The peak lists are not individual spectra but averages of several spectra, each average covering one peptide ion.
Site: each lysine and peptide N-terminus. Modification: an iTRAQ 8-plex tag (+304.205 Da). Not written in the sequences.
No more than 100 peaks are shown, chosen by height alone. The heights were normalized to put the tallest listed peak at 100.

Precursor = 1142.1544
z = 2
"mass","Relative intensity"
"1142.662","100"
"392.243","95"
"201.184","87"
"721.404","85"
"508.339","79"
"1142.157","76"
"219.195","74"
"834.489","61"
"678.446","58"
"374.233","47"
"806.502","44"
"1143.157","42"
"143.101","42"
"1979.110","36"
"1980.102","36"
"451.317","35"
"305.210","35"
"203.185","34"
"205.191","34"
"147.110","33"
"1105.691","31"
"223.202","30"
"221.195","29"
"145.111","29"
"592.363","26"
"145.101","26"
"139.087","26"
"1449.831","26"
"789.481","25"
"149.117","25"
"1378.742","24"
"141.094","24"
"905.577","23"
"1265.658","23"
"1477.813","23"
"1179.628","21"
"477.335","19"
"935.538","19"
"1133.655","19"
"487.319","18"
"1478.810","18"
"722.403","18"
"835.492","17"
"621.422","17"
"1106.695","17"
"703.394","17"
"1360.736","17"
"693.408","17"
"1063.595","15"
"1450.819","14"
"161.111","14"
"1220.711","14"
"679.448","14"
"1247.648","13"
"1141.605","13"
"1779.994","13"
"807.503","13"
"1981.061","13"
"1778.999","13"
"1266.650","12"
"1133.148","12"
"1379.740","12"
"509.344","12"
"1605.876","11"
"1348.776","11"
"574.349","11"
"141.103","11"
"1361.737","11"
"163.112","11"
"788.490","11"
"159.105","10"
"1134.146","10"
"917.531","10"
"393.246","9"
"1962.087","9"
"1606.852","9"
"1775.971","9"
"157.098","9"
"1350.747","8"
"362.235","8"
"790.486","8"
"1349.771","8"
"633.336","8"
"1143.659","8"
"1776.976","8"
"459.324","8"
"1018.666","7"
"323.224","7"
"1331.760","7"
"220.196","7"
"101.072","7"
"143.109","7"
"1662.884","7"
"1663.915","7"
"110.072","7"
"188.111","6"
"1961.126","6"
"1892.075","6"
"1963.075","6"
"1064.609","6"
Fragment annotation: y1 (451.317), y2 (508.339), y3 (621.422), y4 (678.446), y5 (806.502), y6 (905.577), y7 (1018.666), y8 (1105.691), y9 (1220.711), y10 (1348.776), y11 (1449.831), y14 (1778.999), y15 (1892.075), b1 (392.243), b3 (592.363), b4 (721.404), b5 (834.489), b6 (935.538), b7 (1063.595), b9 (1265.658), b10 (1378.742), b11 (1477.813), b12 (1605.876), b13 (1662.884), b14 (1775.971), y5-NH3 (789.481), y10-NH3 (1331.760), b2-H2O (487.319), b3-H2O (574.349), b4-H2O (703.394), b6-H2O (917.531), b9-H2O (1247.648), b10-H2O (1360.736), a2 (477.335), a4 (693.408), a10 (1350.747), parent-H2O 2+ (1133.148), parent-NH3 2+ (1133.655), parent 2+ (1142.157), Q immonium (101.072), tag ion (305.210), b1 iso1 (393.246), y2 iso1 (509.344), y4 iso1 (679.448), b4 iso1 (722.403), y5-NH3 iso1 (790.486), y5 iso1 (807.503), b5 iso1 (835.492), b7 iso1 (1064.609), y8 iso1 (1106.695), parent-NH3 2+ iso1 (1134.146), parent 2+ iso1 (1142.662), parent 2+ iso2 (1143.157), parent 2+ iso3 (1143.659), b9 iso1 (1266.650), y10 iso1 (1349.771), b10-H2O iso1 (1361.737), b10 iso1 (1379.740), y11 iso1 (1450.819), b11 iso1 (1478.810), b14 iso1 (1776.976), y14 iso1 (1779.994)
Rank 1: SISEITQDSLVQGLGK, high
Intensity explained: 64%
Cleavages seen: 15 of 15
Order not shown by the fragments: none

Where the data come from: Sample from Escherichia coli. The peptide ions were fragmented by HCD.